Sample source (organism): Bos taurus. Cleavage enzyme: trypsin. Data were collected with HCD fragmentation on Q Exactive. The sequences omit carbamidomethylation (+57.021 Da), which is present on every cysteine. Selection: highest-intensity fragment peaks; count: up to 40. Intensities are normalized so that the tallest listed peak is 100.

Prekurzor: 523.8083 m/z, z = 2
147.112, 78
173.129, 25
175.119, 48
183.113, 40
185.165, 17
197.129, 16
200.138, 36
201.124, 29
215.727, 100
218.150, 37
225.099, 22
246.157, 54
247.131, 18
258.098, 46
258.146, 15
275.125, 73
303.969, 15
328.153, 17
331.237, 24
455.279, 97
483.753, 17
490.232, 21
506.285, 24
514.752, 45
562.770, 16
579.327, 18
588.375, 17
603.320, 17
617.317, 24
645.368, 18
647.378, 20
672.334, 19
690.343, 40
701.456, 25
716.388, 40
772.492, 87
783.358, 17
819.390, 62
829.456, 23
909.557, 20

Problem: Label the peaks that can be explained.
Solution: 455.279 [y9 2+], 772.492 [y8], 147.112 [y1], 275.125 [b2], 716.388 [b7], 218.150 [y2], 200.138 [y2-H2O], 201.124 [y2-NH3], 701.456 [y7], 331.237 [y3], 617.317 [b6], 829.456 [b8], 909.557 [y9], 247.131 [a2], 588.375 [y6], 328.153 [b3-H2O], 258.146 [internal SAV]

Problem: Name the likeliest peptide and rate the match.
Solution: HHAISAVLAK (prob. 99%)